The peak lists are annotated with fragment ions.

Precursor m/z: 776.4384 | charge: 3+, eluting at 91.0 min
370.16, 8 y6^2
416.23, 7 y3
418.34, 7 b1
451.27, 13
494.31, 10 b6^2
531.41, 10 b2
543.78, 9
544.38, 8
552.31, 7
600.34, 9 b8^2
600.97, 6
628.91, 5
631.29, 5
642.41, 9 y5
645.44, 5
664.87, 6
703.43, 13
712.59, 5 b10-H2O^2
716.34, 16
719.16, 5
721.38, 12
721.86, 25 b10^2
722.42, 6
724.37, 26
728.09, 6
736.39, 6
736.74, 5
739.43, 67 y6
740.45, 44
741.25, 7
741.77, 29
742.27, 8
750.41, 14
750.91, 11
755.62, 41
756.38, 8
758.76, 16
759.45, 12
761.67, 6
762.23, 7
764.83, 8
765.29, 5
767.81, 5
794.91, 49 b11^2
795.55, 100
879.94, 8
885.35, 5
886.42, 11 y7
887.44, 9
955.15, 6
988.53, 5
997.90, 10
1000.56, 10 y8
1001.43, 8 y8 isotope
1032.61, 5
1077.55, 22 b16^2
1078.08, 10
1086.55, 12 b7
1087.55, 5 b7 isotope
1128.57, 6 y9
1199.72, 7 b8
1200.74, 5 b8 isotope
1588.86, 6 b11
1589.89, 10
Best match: [TMTpro]-LIVQNDVLQNFPPEQLR
Est. probability: 0.99
Modified residues: a TMTpro tag on the N-terminus
Error: -1.5 ppm
Cleavages seen: 11 of 16
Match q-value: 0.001
Protein: Putative tellurium resistance protein (KY5_7943c, A0A291QML5)
Species: Streptomyces formicae
Precursor neutral mass: 2326.293 Da
Specificity: one end was not made by the enzyme

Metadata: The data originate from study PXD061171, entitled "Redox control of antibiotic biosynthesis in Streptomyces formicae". The sample material stems from Streptomyces formicae. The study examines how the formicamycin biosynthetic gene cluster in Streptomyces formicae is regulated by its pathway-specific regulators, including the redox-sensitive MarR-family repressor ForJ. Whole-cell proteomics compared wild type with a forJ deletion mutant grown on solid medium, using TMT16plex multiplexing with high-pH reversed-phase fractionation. Recorded for this sample: material: whole-cell biomass; medium: SFM agar; time: 5 days growth. The protein sample was treated with trypsin for digestion. Run on Orbitrap Eclipse, fragmented with CID. The fragment scans are low resolution (about ±0.5 m/z).